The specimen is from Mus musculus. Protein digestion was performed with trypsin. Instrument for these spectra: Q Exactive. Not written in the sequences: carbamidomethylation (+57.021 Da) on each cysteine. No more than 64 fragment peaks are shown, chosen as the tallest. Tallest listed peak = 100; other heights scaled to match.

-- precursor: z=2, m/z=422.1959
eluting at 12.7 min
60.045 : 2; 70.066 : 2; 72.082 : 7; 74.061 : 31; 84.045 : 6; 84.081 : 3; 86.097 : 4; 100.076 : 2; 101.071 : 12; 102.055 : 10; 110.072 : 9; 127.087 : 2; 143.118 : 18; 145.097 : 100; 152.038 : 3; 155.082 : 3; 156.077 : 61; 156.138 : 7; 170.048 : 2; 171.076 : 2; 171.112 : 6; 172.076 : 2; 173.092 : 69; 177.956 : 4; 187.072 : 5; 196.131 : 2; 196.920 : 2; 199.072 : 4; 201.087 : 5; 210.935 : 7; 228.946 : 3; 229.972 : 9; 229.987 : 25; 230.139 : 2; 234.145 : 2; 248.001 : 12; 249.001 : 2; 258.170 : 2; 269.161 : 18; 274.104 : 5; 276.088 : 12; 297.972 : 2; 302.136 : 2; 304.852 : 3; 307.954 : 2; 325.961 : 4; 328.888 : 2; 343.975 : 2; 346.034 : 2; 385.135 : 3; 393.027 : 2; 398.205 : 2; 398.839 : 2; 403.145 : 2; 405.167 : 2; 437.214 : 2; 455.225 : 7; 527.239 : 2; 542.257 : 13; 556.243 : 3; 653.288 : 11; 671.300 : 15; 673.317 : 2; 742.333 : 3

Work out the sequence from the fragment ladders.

A neutral mass of 842.377 Da follows from the precursor at m/z 422.1959 with charge 2+.

y series, reading in from the C-terminus, initial value water plus a proton (19.018):
y1 156.077: +137.059 = H
y2 269.161: +113.084 = L/I
y3 398.205: +129.044 = E
y4 455.225: +57.020 = G
y5 542.257: +87.032 = S
y6 671.300: +129.043 = E
y7 742.333: +71.033 = A
Interval from the last y ion to the full peptide (MH+): 101.05 = T

b series, N-terminal residue first, counted from a proton (1.007):
b2 173.092: +172.085 = a mass that would fit A + T
b3 302.136: +129.044 = E

The matched sequence, TAESGELH, has a theoretical mass of 842.377 Da. The steps do not tell L from I, so the letters chosen there are not shown by the ladders.

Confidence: very high, 99%
Ions assigned: 156.077 = y1 +H | 269.161 = y2 +L | 398.205 = y3 +E | 455.225 = y4 +G | 542.257 = y5 +S | 671.300 = y6 +E | 742.333 = y7 +A | 173.092 = b2 +TA | 302.136 = b3 +E | 437.214 = y4-H2O | 653.288 = y6-H2O | 155.082 = b2-H2O | 74.061 = a1 | 145.097 = a2 | 187.072 = internal GE | 201.087 = internal AE | 274.104 = internal ESG | 403.145 = internal ESGE | 60.045 = imm. S | 84.045 = imm. E-H2O | 86.097 = imm. L/I | 102.055 = imm. E | 110.072 = imm. H